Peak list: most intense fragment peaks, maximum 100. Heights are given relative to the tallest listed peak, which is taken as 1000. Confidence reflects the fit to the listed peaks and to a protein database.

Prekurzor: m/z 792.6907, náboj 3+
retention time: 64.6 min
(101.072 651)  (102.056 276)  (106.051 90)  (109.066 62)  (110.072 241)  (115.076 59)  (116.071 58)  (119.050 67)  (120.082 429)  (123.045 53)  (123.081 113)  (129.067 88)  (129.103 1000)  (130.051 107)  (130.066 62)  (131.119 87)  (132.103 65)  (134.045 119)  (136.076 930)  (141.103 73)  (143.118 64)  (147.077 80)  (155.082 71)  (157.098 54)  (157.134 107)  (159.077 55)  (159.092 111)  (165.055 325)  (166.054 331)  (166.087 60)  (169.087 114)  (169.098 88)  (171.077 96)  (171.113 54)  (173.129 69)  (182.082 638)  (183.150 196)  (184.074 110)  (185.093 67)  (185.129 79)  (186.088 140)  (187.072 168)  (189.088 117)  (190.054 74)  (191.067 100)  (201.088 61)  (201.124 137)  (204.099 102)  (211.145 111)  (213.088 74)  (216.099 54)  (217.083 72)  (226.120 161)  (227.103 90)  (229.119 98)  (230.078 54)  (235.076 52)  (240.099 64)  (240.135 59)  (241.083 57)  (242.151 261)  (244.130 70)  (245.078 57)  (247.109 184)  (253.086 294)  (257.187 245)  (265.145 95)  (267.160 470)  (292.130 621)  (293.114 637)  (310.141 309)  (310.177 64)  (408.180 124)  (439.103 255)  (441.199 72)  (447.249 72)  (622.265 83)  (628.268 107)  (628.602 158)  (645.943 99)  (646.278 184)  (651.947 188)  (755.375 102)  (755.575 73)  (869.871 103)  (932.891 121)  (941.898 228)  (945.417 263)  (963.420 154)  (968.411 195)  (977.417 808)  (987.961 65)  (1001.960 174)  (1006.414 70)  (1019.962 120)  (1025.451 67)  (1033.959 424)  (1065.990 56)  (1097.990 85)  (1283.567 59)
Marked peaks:
| m/z | ion |
|---|---|
| 182.082 | y1 |
| 310.141 | y2 |
| 230.078 | b2 |
| 869.871 | b13++ |
| 941.898 | b15++ |
| 977.417 | b16++ |
| 1033.959 | b17++ |
| 1097.990 | b18++ |
| 292.130 | y2-H2O |
| 293.114 | y2-NH3 |
| 171.077 | b3-NH3++ |
| 932.891 | b15-H2O++ |
| 968.411 | b16-H2O++ |
| 1025.451 | b17-NH3++ |
| 216.099 | internal-GSA |
| 101.072 | imm Q |
| 102.056 | imm E |
| 110.072 | imm H |
| 120.082 | imm F |
| 136.076 | imm Y |
| 159.092 | imm W |
Leading candidate: NDKM[Oxidation]FEHDFRWTDGSALQY
How sure: 90%
Chemical formula: C105H146N28O34S | Theoretical neutral mass: 2375.0277 Da | Error: +9.5 ppm | Share of listed intensity explained: 41% | Bond coverage: 6 of 18 | Species: Mus musculus | Precursor neutral mass: 2375.050 Da

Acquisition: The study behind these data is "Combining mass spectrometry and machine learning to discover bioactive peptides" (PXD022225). Species: Mus musculus. Heat-stabilized tissue extracted with 0.5% acetic acid or 6 M urea, 10 kDa MWCO filtration, C8 StageTips, no reduction/alkylation; nano-LC C18 160 min gradient on Q Exactive/QE HF, top6 HCD DDA. Conditions of this sample: material: brain; strain: C57BL/KS; genotype: Lepr db/+; health: lean control; time: age 15 weeks. No protease was used to prepare these peptides. Tandem mass spectra were obtained by HCD.